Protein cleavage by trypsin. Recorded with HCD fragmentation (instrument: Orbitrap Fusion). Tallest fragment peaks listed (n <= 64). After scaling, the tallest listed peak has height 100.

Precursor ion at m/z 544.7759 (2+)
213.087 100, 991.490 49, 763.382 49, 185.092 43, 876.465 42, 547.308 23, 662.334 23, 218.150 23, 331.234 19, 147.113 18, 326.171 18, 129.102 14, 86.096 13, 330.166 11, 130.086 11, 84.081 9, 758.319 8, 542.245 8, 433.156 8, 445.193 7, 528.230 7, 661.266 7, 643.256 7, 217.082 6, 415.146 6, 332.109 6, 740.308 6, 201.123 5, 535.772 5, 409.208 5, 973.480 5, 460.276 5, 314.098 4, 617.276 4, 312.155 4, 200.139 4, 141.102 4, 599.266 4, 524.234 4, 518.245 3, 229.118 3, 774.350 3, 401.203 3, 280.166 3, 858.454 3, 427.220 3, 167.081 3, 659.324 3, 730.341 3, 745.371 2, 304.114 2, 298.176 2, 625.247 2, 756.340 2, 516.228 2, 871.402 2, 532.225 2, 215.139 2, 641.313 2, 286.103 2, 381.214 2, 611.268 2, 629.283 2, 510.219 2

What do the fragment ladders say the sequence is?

Neutral mass 1087.537 Da (precursor m/z 544.7759, 2+).

y series (read from the C-terminus; start 19.018, water plus a proton):
y1 147.113: +128.095 = K
y2 218.150: +71.037 = A
y3 331.234: +113.084 = L/I
y4 460.276: +129.042 = E
y5 547.308: +87.032 = S
y6 662.334: +115.026 = D
y7 763.382: +101.048 = T
y8 876.465: +113.083 = L/I
y9 991.490: +115.025 = D
From the last y ion up to MH+: 97.05 = P

Here is the b series, read from the N-terminus and starting from a proton (1.007):
b2 213.087: +212.080 = maybe D + P; order not shown
b3 326.171: +113.084 = L/I
b4 427.220: +101.049 = T
b5 542.245: +115.025 = D
b6 629.283: +87.038 = S
b7 758.319: +129.036 = E
b8 871.402: +113.083 = L/I
Last b ion to whole peptide (MH+, less water): 199.13 = maybe A + K; order not shown

The matched peptide is PDLTDSELAK, calculated mass 1087.540 Da. Telling L from I takes more than these masses.

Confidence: 99%
What each peak is: 84.081 = immonium K-NH3, 86.096 = immonium L/I, 129.102 = y1-H2O, 130.086 = y1-NH3, 147.113 = y1, 185.092 = a2, 200.139 = y2-H2O, 201.123 = y2-NH3, 213.087 = b2, 215.139 = int(LT), 217.082 = int(TD), 218.150 = y2, 229.118 = int(DL), 286.103 = int(TDS-H2O), 298.176 = a3, 304.114 = int(TDS), 312.155 = int(DLT-H2O), 314.098 = int(DSE-H2O), 326.171 = b3, 330.166 = int(DLT), 331.234 = y3, 332.109 = int(DSE), 401.203 = int(SELA), 409.208 = b4-H2O, 427.220 = b4, 433.156 = int(TDSE), 445.193 = int(DLTD), 460.276 = y4, 524.234 = b5-H2O, 535.772 = parent-H2O²⁺, 542.245 = b5, 547.308 = y5, 611.268 = b6-H2O, 629.283 = b6, 662.334 = y6, 740.308 = b7-H2O, 745.371 = y7-H2O, 758.319 = b7, 763.382 = y7, 858.454 = y8-H2O, 871.402 = b8, 876.465 = y8, 973.480 = y9-H2O, 991.490 = y9